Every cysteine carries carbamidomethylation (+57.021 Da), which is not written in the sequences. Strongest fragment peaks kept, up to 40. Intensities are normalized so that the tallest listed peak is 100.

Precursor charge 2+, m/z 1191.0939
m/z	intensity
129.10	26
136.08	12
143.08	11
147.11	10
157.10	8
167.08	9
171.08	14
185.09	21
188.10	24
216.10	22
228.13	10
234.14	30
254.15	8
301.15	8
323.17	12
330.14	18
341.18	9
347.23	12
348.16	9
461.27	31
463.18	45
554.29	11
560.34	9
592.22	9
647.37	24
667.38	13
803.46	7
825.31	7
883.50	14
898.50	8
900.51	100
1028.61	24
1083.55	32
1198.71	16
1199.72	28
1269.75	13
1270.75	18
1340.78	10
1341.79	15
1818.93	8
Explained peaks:
129.10 y1-H2O
136.08 imm. Y
147.11 y1
188.10 a2
216.10 b2
234.14 y2
330.14 internal PSY-H2O
347.23 y3
348.16 internal PSY
461.27 y4
463.18 internal PSYD
560.34 y5
592.22 internal PSYDE
1083.55 y20^2+
1818.93 y17
Candidate: NTPSYDEWSAGFKPGIAVNLSK
Assignment confidence: fairly high
PTMs: none
Molecular formula: C108H161N27O34
Precursor error: +1.4 ppm
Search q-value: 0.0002
Observed mass: 2380.173 Da
Order taken from the database: N1-T2, P3-Y5, D6-A17

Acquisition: The sample comes from Prevotella intermedia ATCC 25611 = DSM 20706. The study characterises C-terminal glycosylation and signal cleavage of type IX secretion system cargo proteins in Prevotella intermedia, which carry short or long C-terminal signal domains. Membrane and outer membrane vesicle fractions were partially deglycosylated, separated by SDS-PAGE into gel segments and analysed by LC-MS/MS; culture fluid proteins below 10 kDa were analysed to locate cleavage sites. Sample details: strain: ATCC 25611; medium: brain-heart infusion and tryptic soy broth with hemin, vitamin K and cysteine; time: 24 h growth. Enzyme used for proteolysis: trypsin. For these measurements the instrument was Orbitrap Fusion Lumos.